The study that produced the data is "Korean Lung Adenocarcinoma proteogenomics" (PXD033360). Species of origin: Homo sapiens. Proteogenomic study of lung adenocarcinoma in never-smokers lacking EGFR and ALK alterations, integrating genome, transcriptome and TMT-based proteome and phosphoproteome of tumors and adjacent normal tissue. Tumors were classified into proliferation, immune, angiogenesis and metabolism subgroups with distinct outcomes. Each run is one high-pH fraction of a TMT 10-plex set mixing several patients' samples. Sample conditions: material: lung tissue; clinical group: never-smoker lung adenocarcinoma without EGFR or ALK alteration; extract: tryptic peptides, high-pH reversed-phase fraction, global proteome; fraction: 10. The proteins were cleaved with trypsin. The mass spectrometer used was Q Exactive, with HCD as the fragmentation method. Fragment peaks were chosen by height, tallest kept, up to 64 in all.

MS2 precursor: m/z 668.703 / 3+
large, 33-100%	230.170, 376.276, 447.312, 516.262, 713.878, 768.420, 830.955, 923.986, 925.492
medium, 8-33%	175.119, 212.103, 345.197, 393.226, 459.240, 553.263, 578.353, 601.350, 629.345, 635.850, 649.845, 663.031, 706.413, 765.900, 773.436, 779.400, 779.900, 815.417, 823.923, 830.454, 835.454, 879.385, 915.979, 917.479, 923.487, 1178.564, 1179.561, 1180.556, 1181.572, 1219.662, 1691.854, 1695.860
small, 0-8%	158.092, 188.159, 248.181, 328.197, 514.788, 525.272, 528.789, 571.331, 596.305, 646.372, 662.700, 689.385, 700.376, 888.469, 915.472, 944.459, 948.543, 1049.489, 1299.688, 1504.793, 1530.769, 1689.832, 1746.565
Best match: (tmt)-DNGIRPSSLEQMAK(tmt) (99%)
Mods: a TMT 6/10/11-plex tag on the N-terminus and a TMT 6/10/11-plex tag on K14 | Formula: C79[13C]8H148N22[15N]2O27S | Theoretical neutral mass: 2003.0876 Da | Explained intensity: 53% | Bonds covered: 11 of 13 | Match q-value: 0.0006 | Source protein: Trifunctional enzyme subunit beta, mitochondrial (HADHB, P55084) | Protein positions: 278-291 | Protein's organism: Homo sapiens | Observed mass: 2003.087 Da
What each peak is:
| m/z | ion |
|---|---|
| 230.17 | cleaved tag |
| 345.20 | b1 |
| 376.28 | y1 |
| 393.23 | b5++ |
| 447.31 | y2 |
| 459.24 | b2 |
| 516.26 | b3 |
| 528.79 | b8++ |
| 578.35 | y3 |
| 601.35 | a4 |
| 629.35 | b4 |
| 649.85 | b10++ |
| 662.70 | precursor-H2O+++ |
| 663.03 | precursor-NH3+++ |
| 689.39 | y4-NH3 |
| 706.41 | y4 |
| 713.88 | b11++ |
| 768.42 | b5-NH3 |
| 773.44 | y12++ |
| 779.40 | b12++ |
| 830.45 | y13++ |
| 830.96 | y13++ iso1 |
| 835.45 | y5 |
| 948.54 | y6 |
| 1219.66 | y9 |